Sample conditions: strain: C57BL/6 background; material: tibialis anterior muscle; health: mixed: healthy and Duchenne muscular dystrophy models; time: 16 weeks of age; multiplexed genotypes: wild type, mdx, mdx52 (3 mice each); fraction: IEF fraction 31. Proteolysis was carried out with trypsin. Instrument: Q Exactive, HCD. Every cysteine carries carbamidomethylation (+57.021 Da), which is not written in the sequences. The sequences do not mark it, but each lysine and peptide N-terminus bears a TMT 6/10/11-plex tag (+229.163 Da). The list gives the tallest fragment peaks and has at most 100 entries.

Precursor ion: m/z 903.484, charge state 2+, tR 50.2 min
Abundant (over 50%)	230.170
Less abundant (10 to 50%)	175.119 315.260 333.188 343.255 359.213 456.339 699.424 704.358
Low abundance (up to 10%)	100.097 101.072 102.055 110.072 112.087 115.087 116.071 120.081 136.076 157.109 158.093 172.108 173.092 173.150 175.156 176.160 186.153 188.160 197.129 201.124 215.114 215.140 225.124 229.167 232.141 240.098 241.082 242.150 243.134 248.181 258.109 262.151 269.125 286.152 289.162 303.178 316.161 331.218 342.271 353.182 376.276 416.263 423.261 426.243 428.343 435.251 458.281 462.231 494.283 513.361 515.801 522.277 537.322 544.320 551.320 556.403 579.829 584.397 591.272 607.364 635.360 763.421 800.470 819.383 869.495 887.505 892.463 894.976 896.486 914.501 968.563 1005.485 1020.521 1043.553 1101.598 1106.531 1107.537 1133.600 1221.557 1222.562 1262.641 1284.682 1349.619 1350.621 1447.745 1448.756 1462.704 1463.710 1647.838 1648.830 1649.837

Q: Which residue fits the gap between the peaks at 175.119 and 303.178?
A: Observed 128.059, residue mass 128.059, matched to glutamine (Q).

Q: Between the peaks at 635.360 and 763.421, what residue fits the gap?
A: Gap of 128.061 observed, consistent with residue mass 128.059 for glutamine (Q).

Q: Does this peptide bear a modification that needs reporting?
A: No.

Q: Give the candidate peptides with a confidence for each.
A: EYLQEQLEQLQR 99%

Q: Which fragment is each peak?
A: {"101.072": "Imm-Q", "102.055": "Imm-E", "112.087": "Imm-R-17", "136.076": "Imm-Y", "157.109": "y1-18", "158.093": "y1-17", "175.119": "y1", "230.170": "whole tag", "286.152": "y2-17", "303.178": "y2", "331.218": "a1", "359.213": "b1", "416.263": "y3", "494.283": "a2", "522.277": "b2", "544.320": "y4", "607.364": "a3", "635.360": "b3", "763.421": "b4", "892.463": "b5", "894.976": "precursor-17(2+)", "896.486": "y7-18", "914.501": "y7", "1020.521": "b6", "1043.553": "y8", "1133.600": "b7", "1262.641": "b8", "1284.682": "y10", "1447.745": "y11", "1448.756": "y11 iso1"}
Looks chimeric with: ILGADTSVDLEETGR (2+), giving y2 232.141, y3 333.188, b2 456.339, y4 462.231, b3 513.361, b4 584.397, y5 591.272, b5 699.424, y6 704.358, b6 800.470, y7 819.383, b7 887.505, y9 1005.485, b9 1101.598, y10 1106.531, y11 1221.557, y13 1349.619, y14 1462.704